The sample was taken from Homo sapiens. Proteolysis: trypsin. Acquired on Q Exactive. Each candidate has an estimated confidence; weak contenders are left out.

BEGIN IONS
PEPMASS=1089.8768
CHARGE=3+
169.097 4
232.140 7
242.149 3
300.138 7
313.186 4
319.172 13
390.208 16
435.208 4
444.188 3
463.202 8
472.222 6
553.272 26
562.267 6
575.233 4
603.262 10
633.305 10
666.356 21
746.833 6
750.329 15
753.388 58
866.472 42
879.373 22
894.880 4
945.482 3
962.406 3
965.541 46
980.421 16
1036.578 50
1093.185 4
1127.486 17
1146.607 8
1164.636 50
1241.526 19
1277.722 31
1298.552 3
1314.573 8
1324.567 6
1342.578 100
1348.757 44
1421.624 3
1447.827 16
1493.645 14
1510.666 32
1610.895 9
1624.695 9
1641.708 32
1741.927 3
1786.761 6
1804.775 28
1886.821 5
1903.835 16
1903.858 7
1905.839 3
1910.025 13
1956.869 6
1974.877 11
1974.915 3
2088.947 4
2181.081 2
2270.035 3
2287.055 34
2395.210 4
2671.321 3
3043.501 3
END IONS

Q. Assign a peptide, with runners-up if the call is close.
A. M(ox)TQIMFETFNVPAMYVAIQAVLSLYASGR (95%)

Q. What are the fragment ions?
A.
* 169.097 = internal PA
* 232.140 = y2
* 242.149 = internal QI
* 300.138 = internal PAM
* 313.186 = internal AIQ
* 319.172 = y3
* 390.208 = y4
* 463.202 = internal PAMY
* 472.222 = b4-H2O
* 553.272 = y5
* 562.267 = internal PAMYV
* 603.262 = b5-H2O
* 633.305 = internal PAMYVA
* 666.356 = y6
* 750.329 = b6-H2O
* 753.388 = y7
* 866.472 = y8
* 879.373 = b7-H2O
* 965.541 = y9
* 980.421 = b8-H2O
* 1036.578 = y10
* 1127.486 = b9-H2O
* 1164.636 = y11
* 1241.526 = b10-H2O
* 1277.722 = y12
* 1348.757 = y13
* 1447.827 = y14
* 1610.895 = y15
* 1741.927 = y16
* 1910.025 = y18

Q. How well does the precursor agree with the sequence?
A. The theoretical m/z is 1089.8799, which gives an error of -2.8 ppm.

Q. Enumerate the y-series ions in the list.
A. y2, y3, y4, y5, y6, y7, y8, y9, y10, y11, y12, y13, y14, y15, y16 and y18.

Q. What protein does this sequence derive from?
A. Actin, alpha skeletal muscle (ACTA1, P68133), residues 121 to 149; it is shared, with other genes numbering 3.